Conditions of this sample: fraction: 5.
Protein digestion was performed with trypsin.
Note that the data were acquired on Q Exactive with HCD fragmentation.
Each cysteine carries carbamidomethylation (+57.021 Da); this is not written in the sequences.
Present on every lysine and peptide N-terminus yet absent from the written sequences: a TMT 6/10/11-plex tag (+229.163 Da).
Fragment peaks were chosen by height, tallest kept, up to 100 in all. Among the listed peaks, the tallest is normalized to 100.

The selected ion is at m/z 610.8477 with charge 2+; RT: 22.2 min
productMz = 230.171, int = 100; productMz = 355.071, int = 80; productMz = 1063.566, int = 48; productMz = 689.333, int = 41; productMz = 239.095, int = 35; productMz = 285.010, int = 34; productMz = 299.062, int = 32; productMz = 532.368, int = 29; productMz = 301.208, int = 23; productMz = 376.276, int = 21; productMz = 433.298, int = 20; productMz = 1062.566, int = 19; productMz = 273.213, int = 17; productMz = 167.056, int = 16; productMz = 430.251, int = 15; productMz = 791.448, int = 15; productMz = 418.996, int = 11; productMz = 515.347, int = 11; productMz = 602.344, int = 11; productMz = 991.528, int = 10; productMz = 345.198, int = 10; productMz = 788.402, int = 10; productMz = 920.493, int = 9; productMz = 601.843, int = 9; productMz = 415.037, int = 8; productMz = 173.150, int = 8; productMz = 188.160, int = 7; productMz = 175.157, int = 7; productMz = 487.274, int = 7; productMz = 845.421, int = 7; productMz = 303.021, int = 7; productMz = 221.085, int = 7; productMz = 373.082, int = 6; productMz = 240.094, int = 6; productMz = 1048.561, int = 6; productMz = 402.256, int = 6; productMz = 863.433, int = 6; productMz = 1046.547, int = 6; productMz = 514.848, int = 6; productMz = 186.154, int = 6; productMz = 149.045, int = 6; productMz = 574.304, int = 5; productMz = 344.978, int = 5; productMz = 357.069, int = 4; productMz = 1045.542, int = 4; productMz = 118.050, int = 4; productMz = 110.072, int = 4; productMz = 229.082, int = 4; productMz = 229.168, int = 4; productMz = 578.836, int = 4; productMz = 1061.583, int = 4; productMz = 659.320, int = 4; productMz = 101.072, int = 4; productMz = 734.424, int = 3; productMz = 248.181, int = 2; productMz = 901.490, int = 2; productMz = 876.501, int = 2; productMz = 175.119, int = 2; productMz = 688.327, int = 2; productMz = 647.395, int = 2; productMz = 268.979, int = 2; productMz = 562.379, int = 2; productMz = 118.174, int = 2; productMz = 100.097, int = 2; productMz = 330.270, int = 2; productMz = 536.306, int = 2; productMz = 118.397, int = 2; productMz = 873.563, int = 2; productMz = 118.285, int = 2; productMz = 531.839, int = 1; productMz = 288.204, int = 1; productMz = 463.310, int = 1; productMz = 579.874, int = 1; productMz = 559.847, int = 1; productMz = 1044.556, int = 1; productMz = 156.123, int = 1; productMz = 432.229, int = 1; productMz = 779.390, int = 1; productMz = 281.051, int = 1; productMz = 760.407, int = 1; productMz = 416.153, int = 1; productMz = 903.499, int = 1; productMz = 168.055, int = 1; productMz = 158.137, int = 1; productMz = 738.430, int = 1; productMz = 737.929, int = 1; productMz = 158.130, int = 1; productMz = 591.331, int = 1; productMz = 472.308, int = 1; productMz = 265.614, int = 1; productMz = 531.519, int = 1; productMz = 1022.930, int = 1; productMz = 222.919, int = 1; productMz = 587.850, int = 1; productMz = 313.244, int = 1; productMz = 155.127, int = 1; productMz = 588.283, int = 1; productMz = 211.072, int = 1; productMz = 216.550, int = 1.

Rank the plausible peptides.
AEGSDVGK - confident

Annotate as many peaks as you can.
cleaved tag = 230.171, a1 = 273.213, b1 = 301.208, y1 = 376.276, a2 = 402.256, b2 = 430.251, y2 = 433.298, b3 = 487.274, y3 = 532.368, b4 = 574.304, prec-H2O^2 = 601.843, prec-H2O^2 isotope = 602.344, y4 = 647.395, b5 = 689.333, y5 = 734.424, a6 = 760.407, b6 = 788.402, y6 = 791.448, b7 = 845.421, y7 = 920.493

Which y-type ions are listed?
y1, y2, y3, y4, y5, y6 and y7.